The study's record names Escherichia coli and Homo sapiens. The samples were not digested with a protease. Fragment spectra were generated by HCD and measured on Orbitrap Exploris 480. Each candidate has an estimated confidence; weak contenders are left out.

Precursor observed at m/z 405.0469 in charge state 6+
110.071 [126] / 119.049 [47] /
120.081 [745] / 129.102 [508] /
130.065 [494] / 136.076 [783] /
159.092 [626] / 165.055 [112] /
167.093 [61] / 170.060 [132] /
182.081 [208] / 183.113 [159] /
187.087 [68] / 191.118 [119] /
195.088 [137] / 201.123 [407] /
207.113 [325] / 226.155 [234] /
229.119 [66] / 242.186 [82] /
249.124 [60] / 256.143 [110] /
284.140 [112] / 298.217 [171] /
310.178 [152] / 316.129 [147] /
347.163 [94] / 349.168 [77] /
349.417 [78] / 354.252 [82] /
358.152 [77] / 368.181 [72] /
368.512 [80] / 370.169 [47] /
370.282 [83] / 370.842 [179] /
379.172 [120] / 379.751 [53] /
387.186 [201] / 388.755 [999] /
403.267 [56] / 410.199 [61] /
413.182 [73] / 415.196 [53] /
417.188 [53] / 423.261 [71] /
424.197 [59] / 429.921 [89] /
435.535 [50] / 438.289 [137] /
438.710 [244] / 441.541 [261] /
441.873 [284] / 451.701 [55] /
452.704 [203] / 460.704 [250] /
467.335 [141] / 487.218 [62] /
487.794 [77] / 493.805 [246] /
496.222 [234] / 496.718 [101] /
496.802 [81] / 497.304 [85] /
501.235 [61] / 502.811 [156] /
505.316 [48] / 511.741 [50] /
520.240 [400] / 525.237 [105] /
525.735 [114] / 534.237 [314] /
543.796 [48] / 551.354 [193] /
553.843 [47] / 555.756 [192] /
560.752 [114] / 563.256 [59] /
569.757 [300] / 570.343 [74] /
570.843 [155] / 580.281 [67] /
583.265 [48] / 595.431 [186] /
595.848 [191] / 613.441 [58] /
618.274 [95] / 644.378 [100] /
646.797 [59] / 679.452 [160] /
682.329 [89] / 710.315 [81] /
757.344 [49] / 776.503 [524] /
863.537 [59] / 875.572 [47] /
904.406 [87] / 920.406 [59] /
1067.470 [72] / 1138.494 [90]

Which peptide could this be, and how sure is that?
1. AYGHFGRDSFPWEVPKKLKY (very high, 99%)

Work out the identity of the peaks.
immonium H at 110.071 | immonium F at 120.081 | immonium Y at 136.076 | immonium W at 159.092 | int(GH-CO) at 167.093 | y1 at 182.081 | int(GH) at 195.088 | int(EV-CO) at 201.123 | a2 at 207.113 | int(PK) at 226.155 | int(EV) at 229.119 | int(KL) at 242.186 | int(PW-CO) at 256.143 | int(PW) at 284.140 | y2 at 310.178 | int(WE) at 316.129 | int(PKK) at 354.252 | int(YGH) at 358.152 | int(KKL) at 370.282 | y6 2+ at 388.755 | int(PWE) at 413.182 | int(WEV) at 415.196 | y3 at 423.261 | y10 3+ at 429.921 | y7 2+ at 438.289 | b8 2+ at 452.704 | int(PKKL) at 467.335 | b9-H2O 2+ at 487.218 | y8-H2O 2+ at 493.805 | b9 2+ at 496.222 | y8 2+ at 502.811 | y4 at 551.354 | b10-H2O 2+ at 560.752 | b10 2+ at 569.757 | int(PKKLK) at 595.431 | y9 2+ at 595.848 | y10 2+ at 644.378 | y5 at 679.452 | y6 at 776.503 | y7 at 875.572 | b8 at 904.406